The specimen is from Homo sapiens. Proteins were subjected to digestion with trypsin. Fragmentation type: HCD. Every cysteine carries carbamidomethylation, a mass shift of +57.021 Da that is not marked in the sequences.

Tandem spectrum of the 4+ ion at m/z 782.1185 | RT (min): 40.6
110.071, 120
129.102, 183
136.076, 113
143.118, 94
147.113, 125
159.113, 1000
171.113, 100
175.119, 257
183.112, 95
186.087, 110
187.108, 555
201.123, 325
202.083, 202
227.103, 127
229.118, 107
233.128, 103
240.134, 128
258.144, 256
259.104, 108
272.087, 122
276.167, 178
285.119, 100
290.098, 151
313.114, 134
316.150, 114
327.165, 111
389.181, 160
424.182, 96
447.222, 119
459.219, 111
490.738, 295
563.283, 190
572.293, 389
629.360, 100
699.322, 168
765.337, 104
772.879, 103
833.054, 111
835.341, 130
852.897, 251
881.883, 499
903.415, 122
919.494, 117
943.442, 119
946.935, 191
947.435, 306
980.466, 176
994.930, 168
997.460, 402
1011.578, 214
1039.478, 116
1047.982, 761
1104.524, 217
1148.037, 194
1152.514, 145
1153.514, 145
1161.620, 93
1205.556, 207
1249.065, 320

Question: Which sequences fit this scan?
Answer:
1) SVANSGLSDSLTTSTPRPSN[Deamidated]GDSPSHPYHR (almost certain, 99%)

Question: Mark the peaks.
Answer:
110.071 H immonium
136.076 Y immonium
143.118 internal-VA-CO
159.113 a2
171.113 internal-VA
175.119 y1
183.112 internal-LS-H2O
186.087 internal-AN
187.108 b2
201.123 internal-LS
202.083 internal-NS
240.134 b3-H2O
258.144 b3
259.104 internal-NSG
272.087 internal-SDS-H2O
290.098 internal-SDS
316.150 internal-LSD
447.222 y7^2+
459.219 b5
490.738 y8^2+
572.293 y4
699.322 b8-NH3
833.054 y23^3+
852.897 y15^2+
903.415 y16^2+
946.935 y17^2+
947.435 y17^2+ isotope
980.466 y8
997.460 y18^2+
1039.478 y19-NH3^2+
1047.982 y19^2+
1104.524 y20^2+
1148.037 y21^2+
1152.514 y10
1153.514 y10 isotope
1205.556 y22^2+
1249.065 y23^2+